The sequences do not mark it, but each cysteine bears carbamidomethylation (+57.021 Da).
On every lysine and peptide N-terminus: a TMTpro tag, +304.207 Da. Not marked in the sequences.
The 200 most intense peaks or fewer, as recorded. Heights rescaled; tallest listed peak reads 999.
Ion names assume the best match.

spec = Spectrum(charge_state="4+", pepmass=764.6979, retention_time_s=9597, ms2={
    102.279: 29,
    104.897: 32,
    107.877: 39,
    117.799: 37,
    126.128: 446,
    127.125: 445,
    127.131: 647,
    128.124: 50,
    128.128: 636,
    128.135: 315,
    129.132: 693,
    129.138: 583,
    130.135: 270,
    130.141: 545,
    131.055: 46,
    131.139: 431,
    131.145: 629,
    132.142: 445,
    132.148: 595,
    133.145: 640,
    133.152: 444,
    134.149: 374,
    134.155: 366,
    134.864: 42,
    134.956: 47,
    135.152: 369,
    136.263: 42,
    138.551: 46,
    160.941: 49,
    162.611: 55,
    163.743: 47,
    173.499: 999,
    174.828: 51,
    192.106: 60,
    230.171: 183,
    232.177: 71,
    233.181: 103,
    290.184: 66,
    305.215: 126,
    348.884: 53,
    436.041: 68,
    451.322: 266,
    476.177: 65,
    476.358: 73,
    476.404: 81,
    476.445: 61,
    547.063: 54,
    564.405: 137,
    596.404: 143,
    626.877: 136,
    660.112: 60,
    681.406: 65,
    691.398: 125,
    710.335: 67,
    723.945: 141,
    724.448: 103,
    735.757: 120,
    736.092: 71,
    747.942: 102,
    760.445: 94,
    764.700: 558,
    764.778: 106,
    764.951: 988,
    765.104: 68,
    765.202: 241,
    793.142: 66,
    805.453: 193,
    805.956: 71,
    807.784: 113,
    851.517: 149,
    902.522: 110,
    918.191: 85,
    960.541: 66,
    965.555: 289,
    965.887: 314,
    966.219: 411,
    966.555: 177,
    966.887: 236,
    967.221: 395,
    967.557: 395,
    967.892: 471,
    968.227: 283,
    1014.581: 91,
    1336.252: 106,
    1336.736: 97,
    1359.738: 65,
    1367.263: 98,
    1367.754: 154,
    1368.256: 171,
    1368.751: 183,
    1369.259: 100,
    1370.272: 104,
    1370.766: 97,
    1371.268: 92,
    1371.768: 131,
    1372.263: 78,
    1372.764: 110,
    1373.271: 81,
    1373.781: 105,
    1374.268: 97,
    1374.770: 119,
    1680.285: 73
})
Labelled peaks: 126.13 [tag reporter] | 127.13 [tag reporter] | 127.13 [tag reporter] | 128.12 [tag reporter] | 128.13 [tag reporter] | 128.14 [tag reporter] | 129.13 [tag reporter] | 129.14 [tag reporter] | 130.14 [tag reporter] | 130.14 [tag reporter] | 131.14 [tag reporter] | 131.15 [tag reporter] | 132.14 [tag reporter] | 132.15 [tag reporter] | 133.15 [tag reporter] | 133.15 [tag reporter] | 134.15 [tag reporter] | 134.16 [tag reporter] | 135.15 [tag reporter] | 305.22 [cleaved tag] | 451.32 [y1] | 564.41 [y2] | 626.88 [b6++] | 681.41 [b10+++] | 691.40 [b7++] | 723.95 [y7++] | 724.45 [y7++ isotope] | 735.76 [b11+++] | 736.09 [b11+++ isotope] | 747.94 [b8++] | 760.45 [p-NH3++++] | 764.70 [p++++] | 764.95 [p++++ isotope] | 765.20 [p++++ 2nd isotope] | 805.45 [b9++] | 805.96 [b9++ isotope] | 807.78 [b13+++] | 851.52 [y5] | 902.52 [y10++] | 1014.58 [y6]
Sequence: LKGTEDELDKYSEALK, probability 99%
Mods: only the fixed ones; Calculated monoisotopic mass: 3054.7595 Da; Mass error: +1.0 ppm; Explained intensity: 61%; Bonds covered: 9 of 15; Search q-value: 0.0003; Measured neutral mass: 3054.762 Da; Order not fixed by the main ion series: L1-D6, S12-E13

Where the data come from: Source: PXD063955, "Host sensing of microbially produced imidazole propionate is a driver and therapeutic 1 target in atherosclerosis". The sample material stems from Mus musculus. The digesting enzyme was trypsin. Instrument used: Orbitrap Fusion. Fragmentation used: HCD.